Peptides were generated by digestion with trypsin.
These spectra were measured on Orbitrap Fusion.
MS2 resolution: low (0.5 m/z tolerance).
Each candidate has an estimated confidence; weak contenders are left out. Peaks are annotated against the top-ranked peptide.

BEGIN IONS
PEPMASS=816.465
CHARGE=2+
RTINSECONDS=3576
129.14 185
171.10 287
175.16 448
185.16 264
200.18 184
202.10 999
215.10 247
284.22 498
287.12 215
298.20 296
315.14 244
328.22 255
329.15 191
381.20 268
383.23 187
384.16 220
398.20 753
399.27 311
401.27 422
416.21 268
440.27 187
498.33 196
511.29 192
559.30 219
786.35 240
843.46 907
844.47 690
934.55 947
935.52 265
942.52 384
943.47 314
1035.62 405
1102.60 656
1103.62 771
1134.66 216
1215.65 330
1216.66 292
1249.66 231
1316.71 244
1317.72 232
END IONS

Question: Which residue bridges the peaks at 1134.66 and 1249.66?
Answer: For a gap of 115.00, the match is aspartate (D), with residue mass 115.03.

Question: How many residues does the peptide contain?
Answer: Residues: 15.

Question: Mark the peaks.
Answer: b2 at 171.10, y1 at 175.16, b3 at 284.22, b4 at 383.23, y3 at 440.27, b5 at 498.33, y8 at 934.55, y8 isotope at 935.52, y9 at 1035.62, y10 at 1134.66, y11 at 1249.66

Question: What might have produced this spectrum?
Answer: AVLVDVTPQGLVQHR (confident, 99%)